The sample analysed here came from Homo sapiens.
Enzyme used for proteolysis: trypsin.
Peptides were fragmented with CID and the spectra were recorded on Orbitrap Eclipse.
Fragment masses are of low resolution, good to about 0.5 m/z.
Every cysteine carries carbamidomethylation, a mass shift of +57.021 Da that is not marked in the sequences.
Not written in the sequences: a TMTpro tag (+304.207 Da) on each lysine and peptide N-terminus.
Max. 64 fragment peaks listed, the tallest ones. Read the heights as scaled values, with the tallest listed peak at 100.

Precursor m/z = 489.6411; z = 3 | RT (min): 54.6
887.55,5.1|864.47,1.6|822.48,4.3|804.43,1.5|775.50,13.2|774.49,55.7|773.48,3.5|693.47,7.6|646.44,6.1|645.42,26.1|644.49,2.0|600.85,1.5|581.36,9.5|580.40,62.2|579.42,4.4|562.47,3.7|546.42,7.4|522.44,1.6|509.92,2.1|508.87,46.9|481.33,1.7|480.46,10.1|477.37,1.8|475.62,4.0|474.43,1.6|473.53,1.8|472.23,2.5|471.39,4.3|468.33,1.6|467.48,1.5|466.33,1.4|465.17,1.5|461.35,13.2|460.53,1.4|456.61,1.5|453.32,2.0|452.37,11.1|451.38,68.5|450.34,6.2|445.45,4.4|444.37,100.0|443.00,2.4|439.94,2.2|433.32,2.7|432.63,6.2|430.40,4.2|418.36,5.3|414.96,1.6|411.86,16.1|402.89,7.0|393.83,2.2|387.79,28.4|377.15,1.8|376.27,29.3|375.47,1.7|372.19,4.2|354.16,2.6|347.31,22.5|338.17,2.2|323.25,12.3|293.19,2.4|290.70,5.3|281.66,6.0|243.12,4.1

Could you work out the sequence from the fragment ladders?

The precursor's neutral mass is 1465.901 Da, given m/z 489.6411 and charge 3+.

Reading from the C-terminal end, the y series starts at water plus a proton (19.018):
y1 451.38: +432.36 = K(+304.21)
y2 580.40: +129.02 = E
y3 693.47: +113.07 = L/I
y4 822.48: +129.01 = E
The last y ion falls 644.43 short of MH+, which corresponds to unidentified residues

b ions read from the N-terminal end; the starting point is a proton (1.007):
b2 546.42: +545.41 = a gap, perhaps L/I + Q, after taking off the terminal +304.21
b3 645.42: +99.00 = V
b4 774.49: +129.07 = E
b5 887.55: +113.06 = L/I
The gap from the last b ion to the whole peptide (MH+, less water) is 561.35, which corresponds to a gap, perhaps E + K(+304.21)

Together the steps give <545.41>VELEK, with each open stretch written as its mass. L = Leu or Ile.

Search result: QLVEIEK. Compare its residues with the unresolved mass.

- (+304.21)-QL: calculated 545.350, observed 545.41
Whole peptide: calculated 1465.900 Da, measured 1465.901.

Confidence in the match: high, 85%
Not ruled out: QLVELEK (very low, 15%)
Annotated peaks for the first candidate: {"b5++": 444.37, "y1": 451.38, "y2": 580.40, "b4": 774.49, "b6++": 508.87, "b4++": 387.79, "b3": 645.42, "y3++": 347.31, "y4++": 411.86, "y5++": 461.35, "b4 isotope": 775.50, "b3++": 323.25, "y1 isotope": 452.37, "y2 isotope": 581.36, "y3": 693.47, "b2": 546.42, "b3 isotope": 646.44, "y2++": 290.70, "b5": 887.55, "y4": 822.48, "y2-H2O": 562.47}